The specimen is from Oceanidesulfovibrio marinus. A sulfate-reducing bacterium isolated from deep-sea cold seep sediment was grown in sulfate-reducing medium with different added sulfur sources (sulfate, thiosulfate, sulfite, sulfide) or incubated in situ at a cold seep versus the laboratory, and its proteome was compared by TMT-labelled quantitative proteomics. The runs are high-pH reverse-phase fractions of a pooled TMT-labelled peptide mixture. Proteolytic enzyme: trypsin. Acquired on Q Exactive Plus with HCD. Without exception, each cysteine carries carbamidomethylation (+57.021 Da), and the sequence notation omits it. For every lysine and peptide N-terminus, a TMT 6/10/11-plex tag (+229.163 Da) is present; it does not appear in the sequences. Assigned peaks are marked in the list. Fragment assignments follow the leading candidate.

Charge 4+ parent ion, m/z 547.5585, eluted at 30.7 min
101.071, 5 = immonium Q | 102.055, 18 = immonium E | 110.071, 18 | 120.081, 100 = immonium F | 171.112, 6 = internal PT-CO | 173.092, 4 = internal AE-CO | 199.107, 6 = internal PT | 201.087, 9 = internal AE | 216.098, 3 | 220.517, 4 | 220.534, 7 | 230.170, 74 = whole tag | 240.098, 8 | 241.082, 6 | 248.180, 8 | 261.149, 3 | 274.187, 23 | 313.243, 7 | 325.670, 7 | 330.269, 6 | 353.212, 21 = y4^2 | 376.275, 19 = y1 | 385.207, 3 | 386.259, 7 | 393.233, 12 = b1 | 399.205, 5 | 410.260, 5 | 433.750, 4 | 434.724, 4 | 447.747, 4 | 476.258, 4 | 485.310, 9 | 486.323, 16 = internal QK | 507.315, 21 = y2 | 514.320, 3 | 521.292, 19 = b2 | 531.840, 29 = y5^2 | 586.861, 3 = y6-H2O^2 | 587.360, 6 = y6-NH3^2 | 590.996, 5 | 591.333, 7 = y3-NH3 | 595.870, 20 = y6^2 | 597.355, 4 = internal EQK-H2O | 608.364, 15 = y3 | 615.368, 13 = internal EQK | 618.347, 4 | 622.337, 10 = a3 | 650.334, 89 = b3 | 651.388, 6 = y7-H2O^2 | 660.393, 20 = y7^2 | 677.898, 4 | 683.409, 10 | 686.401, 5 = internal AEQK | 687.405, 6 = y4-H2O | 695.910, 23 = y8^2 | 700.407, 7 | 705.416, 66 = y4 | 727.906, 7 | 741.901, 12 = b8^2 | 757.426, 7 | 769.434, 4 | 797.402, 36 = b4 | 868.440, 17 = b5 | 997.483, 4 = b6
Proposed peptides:
* YQEFAEQKPTMK [almost certain]
Modifications: only the fixed ones; Molecular formula: C91[13C]12H162N19[15N]3O27S; Mass error: +1.6 ppm; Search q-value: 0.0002; From protein: FprA family A-type flavoprotein (DQK91_13865, A0A6P1ZEH7); Protein positions: 244-255; Order taken from the database: none